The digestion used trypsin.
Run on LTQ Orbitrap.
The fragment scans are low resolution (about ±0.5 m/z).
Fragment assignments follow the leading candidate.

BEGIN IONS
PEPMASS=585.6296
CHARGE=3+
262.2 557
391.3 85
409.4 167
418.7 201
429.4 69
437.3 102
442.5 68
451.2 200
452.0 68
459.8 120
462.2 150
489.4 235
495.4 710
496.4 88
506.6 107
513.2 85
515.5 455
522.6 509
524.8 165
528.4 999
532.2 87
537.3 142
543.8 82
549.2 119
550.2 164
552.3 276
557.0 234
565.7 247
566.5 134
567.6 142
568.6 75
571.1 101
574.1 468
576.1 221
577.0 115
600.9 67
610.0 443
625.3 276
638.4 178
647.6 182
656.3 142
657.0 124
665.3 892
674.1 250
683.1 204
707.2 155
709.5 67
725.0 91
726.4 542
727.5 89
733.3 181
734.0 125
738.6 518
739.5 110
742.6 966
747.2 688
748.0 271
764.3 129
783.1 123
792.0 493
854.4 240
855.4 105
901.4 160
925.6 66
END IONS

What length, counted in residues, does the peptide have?
Residues: 16.

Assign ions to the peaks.
| m/z | ion |
|---|---|
| 262.2 | y2 +SR |
| 391.3 | y3 +E |
| 462.2 | y4 +A |
| 625.3 | y5 +Y |
| 726.4 | y6 +T |
| 854.4 | y7 +Q |
| 524.8 | y9^2+ +GH |
| 610.0 | y11^2+ +GI |
| 742.6 | y13^2+ +HQ |
| 495.4 | y13^3+ |
| 792.0 | y14^2+ +V |
| 528.4 | y14^3+ |
| 409.4 | b4 |
| 537.3 | b5 +Q |
| 707.2 | b7 +GI |
| 764.3 | b8 +G |
| 901.4 | b9 +H |
| 451.2 | b9^2+ |
| 515.5 | b10^2+ +Q |
| 565.7 | b11^2+ +T |
| 647.6 | b12^2+ +Y |
| 683.1 | b13^2+ +A |
| 747.2 | b14^2+ +E |
| 709.5 | y6-17 |
| 600.9 | y11-18^2+ |
| 442.5 | b9-18^2+ |
| 738.6 | b14-18^2+ |
| 674.1 | y12^2+ or b13-18^2+ |
| 727.5 | y6 13C |
| 855.4 | y7 13C |

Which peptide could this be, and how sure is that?
1. TAVHQGIGHQTYAESR (prob. 99%)

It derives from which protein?
Os04g0671700 protein (Os04g0671700, A0A8J8YLY7), residues 48 to 63.